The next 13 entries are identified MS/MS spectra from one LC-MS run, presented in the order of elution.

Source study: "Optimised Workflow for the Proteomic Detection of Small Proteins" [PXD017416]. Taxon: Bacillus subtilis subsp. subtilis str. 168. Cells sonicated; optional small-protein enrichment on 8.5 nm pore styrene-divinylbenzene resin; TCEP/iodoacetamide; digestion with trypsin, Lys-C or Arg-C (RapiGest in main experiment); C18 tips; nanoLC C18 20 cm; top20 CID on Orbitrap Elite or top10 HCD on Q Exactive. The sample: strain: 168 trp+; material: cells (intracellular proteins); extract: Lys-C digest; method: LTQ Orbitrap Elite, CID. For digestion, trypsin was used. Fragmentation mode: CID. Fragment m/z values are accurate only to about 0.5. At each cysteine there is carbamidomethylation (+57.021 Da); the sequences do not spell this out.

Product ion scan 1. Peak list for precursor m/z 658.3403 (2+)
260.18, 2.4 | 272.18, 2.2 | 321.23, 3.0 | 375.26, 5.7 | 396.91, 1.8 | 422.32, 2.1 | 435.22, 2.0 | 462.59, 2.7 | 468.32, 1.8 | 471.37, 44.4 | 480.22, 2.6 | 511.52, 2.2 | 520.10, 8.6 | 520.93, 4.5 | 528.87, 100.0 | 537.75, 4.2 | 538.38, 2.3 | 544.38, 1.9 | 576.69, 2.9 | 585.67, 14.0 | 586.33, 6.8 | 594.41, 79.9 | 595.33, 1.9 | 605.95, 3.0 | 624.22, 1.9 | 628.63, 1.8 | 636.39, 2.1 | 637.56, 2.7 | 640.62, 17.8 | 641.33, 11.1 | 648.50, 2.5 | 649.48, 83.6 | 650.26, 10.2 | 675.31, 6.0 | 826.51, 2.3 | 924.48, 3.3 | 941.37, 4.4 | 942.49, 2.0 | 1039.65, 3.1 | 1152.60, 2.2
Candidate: NVRRDANDDLK
Conf.: almost certain, 98%
Bonds covered: 5 of 10
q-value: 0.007
Protein match: Ribosome-recycling factor (frr, P81101)
Peak assignments: 260.18 = y2; 321.23 = b5++; 375.26 = y3; 471.37 = b8++; 528.87 = b9++; 585.67 = b10++; 586.33 = y5-H2O; 641.33 = b5; 649.48 = precursor-H2O++; 675.31 = y6; 826.51 = b7; 924.48 = b8-NH3; 941.37 = b8; 942.49 = b8 M+1; 1152.60 = b10-NH3

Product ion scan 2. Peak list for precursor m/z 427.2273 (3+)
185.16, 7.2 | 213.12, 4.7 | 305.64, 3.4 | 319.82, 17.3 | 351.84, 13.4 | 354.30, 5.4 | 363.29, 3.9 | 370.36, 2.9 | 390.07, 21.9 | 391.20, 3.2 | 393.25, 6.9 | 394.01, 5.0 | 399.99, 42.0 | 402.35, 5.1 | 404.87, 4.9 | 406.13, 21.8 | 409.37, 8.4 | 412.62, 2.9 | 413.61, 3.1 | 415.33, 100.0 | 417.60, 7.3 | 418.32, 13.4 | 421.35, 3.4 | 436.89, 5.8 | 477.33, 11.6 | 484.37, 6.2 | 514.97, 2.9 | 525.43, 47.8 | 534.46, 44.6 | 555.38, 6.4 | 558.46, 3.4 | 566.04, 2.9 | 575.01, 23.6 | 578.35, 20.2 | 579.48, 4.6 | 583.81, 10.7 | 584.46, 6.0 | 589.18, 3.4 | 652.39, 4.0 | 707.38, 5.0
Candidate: LVRDAM(+15.99)TSGVSK
Conf.: almost certain, 99%
Bonds covered: 6 of 11
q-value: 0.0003
Protein match: HTH-type transcriptional regulator SinR (sinR, P06533)
Peak assignments: 213.12 = b2; 351.84 = b6++; 363.29 = y7++; 402.35 = b7++; 477.33 = y5; 484.37 = b4; 525.43 = y10-H2O++; 534.46 = y10++; 555.38 = b5; 575.01 = y11-H2O++; 578.35 = y6; 579.48 = y6 M+1; 583.81 = y11++; 707.38 = y7-H2O

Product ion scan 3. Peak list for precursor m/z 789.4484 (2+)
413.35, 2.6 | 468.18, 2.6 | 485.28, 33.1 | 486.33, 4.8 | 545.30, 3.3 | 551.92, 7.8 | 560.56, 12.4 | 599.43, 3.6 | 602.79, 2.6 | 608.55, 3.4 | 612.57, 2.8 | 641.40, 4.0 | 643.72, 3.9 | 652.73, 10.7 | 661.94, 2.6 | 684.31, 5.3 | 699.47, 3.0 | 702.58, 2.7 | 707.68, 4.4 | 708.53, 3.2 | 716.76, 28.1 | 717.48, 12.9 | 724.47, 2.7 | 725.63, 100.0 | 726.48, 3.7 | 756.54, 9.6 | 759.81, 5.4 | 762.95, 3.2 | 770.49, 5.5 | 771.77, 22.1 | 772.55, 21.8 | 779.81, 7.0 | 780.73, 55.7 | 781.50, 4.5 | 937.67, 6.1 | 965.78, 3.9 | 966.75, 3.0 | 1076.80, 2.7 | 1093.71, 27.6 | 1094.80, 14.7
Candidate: RVNDRHVIEIAQK
Conf.: almost certain, 99%
Bonds covered: 5 of 12
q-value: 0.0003
Protein match: 1-(5-phosphoribosyl)-5-[(5-phosphoribosylamino)methylideneamino] imidazole-4-carboxamide isomerase (hisA, O35006)
Peak assignments: 468.18 = b4-NH3; 485.28 = b4; 486.33 = b4 M+1; 560.56 = b9++; 641.40 = b5; 652.73 = b11++ or y11-H2O++; 661.94 = y11++; 716.76 = b12++; 780.73 = precursor-H2O++; 937.67 = y8; 1076.80 = y9-NH3; 1093.71 = y9; 1094.80 = y9 M+1

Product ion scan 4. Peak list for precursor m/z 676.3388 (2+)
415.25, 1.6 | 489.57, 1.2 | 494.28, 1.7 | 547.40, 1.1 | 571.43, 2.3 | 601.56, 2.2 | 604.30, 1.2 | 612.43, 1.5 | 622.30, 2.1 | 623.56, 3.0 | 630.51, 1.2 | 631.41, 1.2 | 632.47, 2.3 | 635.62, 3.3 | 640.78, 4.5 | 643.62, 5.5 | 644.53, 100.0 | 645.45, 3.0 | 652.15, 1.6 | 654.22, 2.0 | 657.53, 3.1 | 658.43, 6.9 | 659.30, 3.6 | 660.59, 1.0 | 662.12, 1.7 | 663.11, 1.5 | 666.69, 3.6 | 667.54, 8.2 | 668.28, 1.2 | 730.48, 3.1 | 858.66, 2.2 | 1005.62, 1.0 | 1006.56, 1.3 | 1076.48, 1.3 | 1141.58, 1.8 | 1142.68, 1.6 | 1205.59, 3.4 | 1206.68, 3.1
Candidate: LMRVTEQM(+15.99)AEK
Conf.: highly likely, 90%
Bonds covered: 4 of 10
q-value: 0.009
Protein match: Nucleoside diphosphate kinase (ndk, P31103)
Peak assignments: 494.28 = y4; 601.56 = b5; 622.30 = y5; 667.54 = precursor-H2O++; 730.48 = b6; 858.66 = b7; 1205.59 = b10; 1206.68 = b10 M+1

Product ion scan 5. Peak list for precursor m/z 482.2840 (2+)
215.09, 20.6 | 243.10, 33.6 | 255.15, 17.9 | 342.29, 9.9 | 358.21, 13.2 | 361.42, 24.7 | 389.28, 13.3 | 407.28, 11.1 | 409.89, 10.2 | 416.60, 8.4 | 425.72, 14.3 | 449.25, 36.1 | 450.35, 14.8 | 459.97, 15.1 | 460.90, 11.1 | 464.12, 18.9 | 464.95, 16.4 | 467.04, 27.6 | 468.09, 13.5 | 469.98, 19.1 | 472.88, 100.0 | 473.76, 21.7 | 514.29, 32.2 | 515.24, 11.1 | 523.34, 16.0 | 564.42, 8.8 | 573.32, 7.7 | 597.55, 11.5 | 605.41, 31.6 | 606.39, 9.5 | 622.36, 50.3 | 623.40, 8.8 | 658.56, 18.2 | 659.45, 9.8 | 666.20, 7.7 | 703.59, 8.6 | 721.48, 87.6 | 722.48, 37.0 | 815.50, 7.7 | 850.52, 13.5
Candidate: IEVVRYGK
Conf.: almost certain, 98%
Bonds covered: 5 of 7
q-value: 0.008
Protein match: Large ribosomal subunit protein bL19 (rplS, O31742)
Peak assignments: 215.09 = a2; 243.10 = b2; 342.29 = b3; 361.42 = y6++; 472.88 = precursor-H2O++; 523.34 = y4; 597.55 = b5; 605.41 = y5-NH3; 606.39 = y5-NH3 M+1; 622.36 = y5; 623.40 = y5 M+1; 721.48 = y6; 722.48 = y6 M+1; 850.52 = y7

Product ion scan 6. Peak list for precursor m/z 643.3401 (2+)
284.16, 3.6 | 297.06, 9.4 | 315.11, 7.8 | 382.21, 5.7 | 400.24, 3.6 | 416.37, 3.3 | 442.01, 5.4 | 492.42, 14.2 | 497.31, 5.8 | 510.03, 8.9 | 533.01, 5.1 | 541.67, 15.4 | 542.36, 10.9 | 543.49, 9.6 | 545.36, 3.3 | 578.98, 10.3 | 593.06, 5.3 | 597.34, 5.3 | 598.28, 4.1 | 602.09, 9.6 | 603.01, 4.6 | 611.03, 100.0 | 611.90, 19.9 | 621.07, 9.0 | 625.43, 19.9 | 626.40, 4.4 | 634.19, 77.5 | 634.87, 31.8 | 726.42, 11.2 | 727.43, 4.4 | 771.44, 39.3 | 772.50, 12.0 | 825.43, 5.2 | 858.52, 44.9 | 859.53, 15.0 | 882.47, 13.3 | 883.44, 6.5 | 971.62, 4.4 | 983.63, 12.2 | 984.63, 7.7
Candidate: EANISPEEIRK
Conf.: almost certain, 99%
Bonds covered: 6 of 10
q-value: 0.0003
Protein match: Protein SinI (sinI, P23308)
Peak assignments: 297.06 = b3-H2O; 315.11 = b3; 400.24 = a4; 416.37 = y3; 497.31 = b5-H2O; 545.36 = y4; 578.98 = y10++; 634.19 = precursor-H2O++; 771.44 = y6; 772.50 = y6 M+1; 858.52 = y7; 859.53 = y7 M+1; 971.62 = y8

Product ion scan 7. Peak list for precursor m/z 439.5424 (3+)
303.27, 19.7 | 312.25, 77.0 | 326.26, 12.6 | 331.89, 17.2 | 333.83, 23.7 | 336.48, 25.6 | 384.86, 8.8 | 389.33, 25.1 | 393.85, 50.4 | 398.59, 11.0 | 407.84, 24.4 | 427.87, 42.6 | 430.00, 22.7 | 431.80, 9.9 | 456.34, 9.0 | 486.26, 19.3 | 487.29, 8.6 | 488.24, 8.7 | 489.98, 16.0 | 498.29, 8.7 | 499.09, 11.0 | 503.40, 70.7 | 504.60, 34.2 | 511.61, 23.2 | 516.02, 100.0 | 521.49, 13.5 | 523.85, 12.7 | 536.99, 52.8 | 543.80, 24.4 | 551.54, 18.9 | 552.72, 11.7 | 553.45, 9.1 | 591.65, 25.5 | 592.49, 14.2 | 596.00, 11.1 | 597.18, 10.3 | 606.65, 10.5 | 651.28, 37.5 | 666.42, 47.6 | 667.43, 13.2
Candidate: DERSYYNLEK
Conf.: almost certain, 99%
Bonds covered: 6 of 9
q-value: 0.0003
Protein match: Ribosomal silencing factor RsfS (rsfS, P54457)
Peak assignments: 326.26 = b5++; 333.83 = y5++; 389.33 = y3; 407.84 = b6++; 488.24 = b4; 503.40 = y4; 521.49 = b8++; 536.99 = y8++; 651.28 = b5; 666.42 = y5; 667.43 = y5 M+1

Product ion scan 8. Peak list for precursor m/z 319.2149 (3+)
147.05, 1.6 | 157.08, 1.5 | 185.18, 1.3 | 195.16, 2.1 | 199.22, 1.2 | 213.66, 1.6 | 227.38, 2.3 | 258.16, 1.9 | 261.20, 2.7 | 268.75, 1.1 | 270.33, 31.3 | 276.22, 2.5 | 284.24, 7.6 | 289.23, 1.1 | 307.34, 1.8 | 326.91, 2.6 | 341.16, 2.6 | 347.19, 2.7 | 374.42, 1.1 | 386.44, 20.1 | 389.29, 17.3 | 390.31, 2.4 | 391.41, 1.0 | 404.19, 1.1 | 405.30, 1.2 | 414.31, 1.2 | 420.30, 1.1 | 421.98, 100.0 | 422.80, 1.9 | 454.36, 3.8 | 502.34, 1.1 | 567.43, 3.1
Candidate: LARLLLEK
Conf.: highly likely, 95%
Bonds covered: 5 of 7
Peak assignments: 195.16 = y3++; 276.22 = y2; 284.24 = b5++; 386.44 = y6++; 389.29 = y3; 390.31 = y3 M+1; 421.98 = y7++; 454.36 = b4; 567.43 = b5

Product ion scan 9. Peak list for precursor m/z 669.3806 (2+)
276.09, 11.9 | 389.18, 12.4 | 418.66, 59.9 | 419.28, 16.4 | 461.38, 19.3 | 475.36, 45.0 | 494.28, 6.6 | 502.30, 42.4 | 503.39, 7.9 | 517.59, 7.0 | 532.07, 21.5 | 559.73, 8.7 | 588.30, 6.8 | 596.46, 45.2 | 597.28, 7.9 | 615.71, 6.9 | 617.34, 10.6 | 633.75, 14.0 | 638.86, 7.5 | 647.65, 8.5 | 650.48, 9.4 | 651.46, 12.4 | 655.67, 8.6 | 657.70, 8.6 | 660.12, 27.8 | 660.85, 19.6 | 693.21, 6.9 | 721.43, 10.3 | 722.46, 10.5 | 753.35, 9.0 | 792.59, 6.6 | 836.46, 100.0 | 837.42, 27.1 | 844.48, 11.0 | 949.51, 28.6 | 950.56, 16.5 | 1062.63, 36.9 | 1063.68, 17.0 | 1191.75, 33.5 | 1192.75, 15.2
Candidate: RSLHNLDILEK
Conf.: almost certain, 99%
Bonds covered: 6 of 10
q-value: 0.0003
Protein match: Kinase-associated lipoprotein B (kapB, Q08429)
Peak assignments: 276.09 = y2; 389.18 = y3; 418.66 = b7++; 475.36 = b8++; 494.28 = b4; 502.30 = y4; 503.39 = y4 M+1; 532.07 = b9++; 596.46 = b10++; 617.34 = y5; 721.43 = b6; 836.46 = b7; 837.42 = b7 M+1; 844.48 = y7; 949.51 = b8; 950.56 = b8 M+1; 1062.63 = b9; 1063.68 = b9 M+1; 1191.75 = b10; 1192.75 = b10 M+1

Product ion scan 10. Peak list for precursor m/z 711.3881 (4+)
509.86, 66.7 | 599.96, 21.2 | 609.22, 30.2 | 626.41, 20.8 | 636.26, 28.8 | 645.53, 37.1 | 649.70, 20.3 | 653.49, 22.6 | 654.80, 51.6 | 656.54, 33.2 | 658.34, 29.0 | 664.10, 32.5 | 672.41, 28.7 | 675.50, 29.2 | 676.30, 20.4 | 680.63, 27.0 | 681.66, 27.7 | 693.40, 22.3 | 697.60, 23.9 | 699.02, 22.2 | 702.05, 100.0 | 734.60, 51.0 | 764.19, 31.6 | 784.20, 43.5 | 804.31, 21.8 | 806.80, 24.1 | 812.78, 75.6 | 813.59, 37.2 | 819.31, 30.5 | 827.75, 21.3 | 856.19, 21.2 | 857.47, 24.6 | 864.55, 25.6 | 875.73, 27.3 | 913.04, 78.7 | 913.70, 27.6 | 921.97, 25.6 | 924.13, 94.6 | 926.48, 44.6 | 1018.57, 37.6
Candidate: QRSGRIINVSSIVGVSGNPGQANYVAAK
Conf.: highly likely, 90%
Bonds covered: 9 of 27
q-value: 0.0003
Protein match: 3-oxoacyl-[acyl-carrier-protein] reductase FabG (fabG, P51831)
Peak assignments: 509.86 = y10++; 599.96 = b11++; 609.22 = b18+++; 656.54 = b12++; 734.60 = b14++; 784.20 = b15++; 819.31 = b24+++; 827.75 = b16++; 856.19 = b17++; 864.55 = y8; 913.04 = b18++; 1018.57 = y10

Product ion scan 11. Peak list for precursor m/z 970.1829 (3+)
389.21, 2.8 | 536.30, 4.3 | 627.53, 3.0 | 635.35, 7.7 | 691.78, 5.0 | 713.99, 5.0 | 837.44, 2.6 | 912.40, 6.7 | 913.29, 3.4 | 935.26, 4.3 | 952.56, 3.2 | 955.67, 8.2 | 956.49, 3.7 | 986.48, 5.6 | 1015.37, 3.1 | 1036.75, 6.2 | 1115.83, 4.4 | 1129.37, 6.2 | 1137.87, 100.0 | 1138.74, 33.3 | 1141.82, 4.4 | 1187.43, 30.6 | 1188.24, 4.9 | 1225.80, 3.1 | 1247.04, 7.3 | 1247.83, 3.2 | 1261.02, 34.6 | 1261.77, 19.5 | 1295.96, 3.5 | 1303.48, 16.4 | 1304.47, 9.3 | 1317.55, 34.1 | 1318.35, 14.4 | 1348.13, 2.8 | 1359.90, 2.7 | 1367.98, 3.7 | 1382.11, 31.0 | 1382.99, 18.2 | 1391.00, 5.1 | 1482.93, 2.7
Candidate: TGLQARPAALFVQEANRFTSDVFLEK
Conf.: highly likely, 90%
Bonds covered: 10 of 25
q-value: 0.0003
Protein match: HPr-like protein Crh (crh, O06976)
Peak assignments: 389.21 = y3; 536.30 = y4; 627.53 = b6; 635.35 = y5; 713.99 = y12++; 837.44 = y7; 912.40 = b17++; 1036.75 = b19++; 1137.87 = b21++; 1141.82 = y20++; 1187.43 = b22++; 1225.80 = b12; 1261.02 = b23++; 1317.55 = b24++; 1382.11 = b25++; 1482.93 = b14

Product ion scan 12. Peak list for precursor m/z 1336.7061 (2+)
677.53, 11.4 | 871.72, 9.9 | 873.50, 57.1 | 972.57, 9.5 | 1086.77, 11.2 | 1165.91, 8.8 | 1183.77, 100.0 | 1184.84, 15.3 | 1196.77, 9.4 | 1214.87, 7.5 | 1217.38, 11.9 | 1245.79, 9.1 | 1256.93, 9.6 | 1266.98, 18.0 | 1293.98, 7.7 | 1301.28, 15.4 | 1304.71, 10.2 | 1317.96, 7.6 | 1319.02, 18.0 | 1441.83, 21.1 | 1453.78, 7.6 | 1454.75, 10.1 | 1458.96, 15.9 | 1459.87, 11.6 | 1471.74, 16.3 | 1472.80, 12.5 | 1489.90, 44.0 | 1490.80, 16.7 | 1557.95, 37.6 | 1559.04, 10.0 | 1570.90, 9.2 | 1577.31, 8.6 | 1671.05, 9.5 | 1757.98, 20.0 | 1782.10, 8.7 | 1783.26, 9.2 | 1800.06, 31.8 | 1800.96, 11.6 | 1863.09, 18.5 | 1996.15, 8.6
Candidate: ALNGMDSLLSIVQM(+15.99)PGGVPVATTSIGK
Conf.: highly likely, 90%
Bonds covered: 10 of 26
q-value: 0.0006
Protein match: N5-carboxyaminoimidazole ribonucleotide mutase (purE, P12044)
Peak assignments: 677.53 = y7; 873.50 = y9; 972.57 = y10; 1086.77 = y12; 1183.77 = y13; 1184.84 = y13 M+1; 1196.77 = b12-H2O; 1214.87 = b12; 1301.28 = y26++; 1441.83 = y15-NH3; 1458.96 = y15; 1459.87 = y15 M+1; 1489.90 = b14; 1490.80 = b14 M+1; 1557.95 = y16; 1559.04 = y16 M+1; 1671.05 = y17; 1757.98 = y18; 1782.10 = b18-H2O; 1783.26 = b18-H2O M+1; 1800.06 = b18; 1800.96 = b18 M+1; 1996.15 = b20

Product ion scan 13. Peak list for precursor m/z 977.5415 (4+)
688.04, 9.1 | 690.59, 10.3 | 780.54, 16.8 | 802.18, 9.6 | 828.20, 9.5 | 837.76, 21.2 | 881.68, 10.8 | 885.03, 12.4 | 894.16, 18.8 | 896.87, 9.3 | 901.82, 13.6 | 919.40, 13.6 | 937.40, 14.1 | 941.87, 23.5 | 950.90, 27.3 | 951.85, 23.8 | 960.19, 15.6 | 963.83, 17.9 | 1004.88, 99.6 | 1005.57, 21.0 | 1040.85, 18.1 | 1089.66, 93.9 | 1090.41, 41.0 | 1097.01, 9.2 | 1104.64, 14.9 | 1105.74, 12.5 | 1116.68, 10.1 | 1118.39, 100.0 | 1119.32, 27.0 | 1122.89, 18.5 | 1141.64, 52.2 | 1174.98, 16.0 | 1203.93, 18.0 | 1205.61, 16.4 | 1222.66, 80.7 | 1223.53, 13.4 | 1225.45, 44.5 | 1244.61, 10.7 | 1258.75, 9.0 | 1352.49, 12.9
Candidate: LEGGEGVFESIRALTLGGIPVVSHLGLTPQSVGVLGGYK
Conf.: highly likely, 90%
Bonds covered: 8 of 38
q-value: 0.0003
Protein match: 3-methyl-2-oxobutanoate hydroxymethyltransferase (panB, P52996)
Peak assignments: 780.54 = b15++; 894.16 = b18++; 901.82 = b27+++; 950.90 = b19++; 1004.88 = y20++; 1005.57 = b10; 1089.66 = y22++ or y32+++; 1104.64 = y11; 1105.74 = y11 M+1; 1118.39 = y23++ or b11; 1141.64 = b23++ or y34+++; 1174.98 = y24++; 1205.61 = y12; 1222.66 = y37+++; 1225.45 = y25++